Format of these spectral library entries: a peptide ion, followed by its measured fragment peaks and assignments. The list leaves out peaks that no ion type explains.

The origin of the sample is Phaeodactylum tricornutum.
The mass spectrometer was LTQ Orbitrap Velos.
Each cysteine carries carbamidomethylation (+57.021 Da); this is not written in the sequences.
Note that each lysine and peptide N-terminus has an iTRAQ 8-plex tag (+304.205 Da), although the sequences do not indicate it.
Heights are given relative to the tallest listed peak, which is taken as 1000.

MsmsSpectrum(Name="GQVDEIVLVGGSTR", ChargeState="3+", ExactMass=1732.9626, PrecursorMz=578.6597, mz_values=[102.054, 129.102, 157.097, 158.093, 175.118, 185.165, 213.159, 215.102, 245.076, 258.155, 259.139, 276.164, 305.212, 344.144, 345.188, 362.228, 420.220, 459.232, 460.212, 477.241, 490.288, 558.300, 559.282, 576.309, 589.358, 671.380, 689.393, 704.384, 788.462, 805.429, 833.427, 901.542, 918.517, 946.510, 1017.585, 1030.593, 1045.579, 1145.608, 1158.667], intensity_values=[59, 33, 42, 28, 83, 126, 72, 33, 95, 39, 23, 24, 28, 25, 28, 23, 170, 29, 29, 849, 189, 26, 24, 619, 163, 29, 558, 238, 331, 46, 1000, 42, 43, 569, 32, 24, 359, 18, 73], ann=["immonium E", "int. VG-28", "int. VG", "y1-17", "y1", "int. IV-28", "int. IV", "int. VD", "int. DE", "y2-18", "y2-17", "y2", "tag ion", "int. VDE", "y3-18", "b1", "y4", "y5-18", "y5-17", "y5", "b2", "y6-18", "y6-17", "y6", "b3", "y7-18", "y7", "b4", "y8", "a5", "b5", "y9", "a6", "b6", "a7", "y10", "b7", "y11", "b8"])
Confidence: almost certain, 99%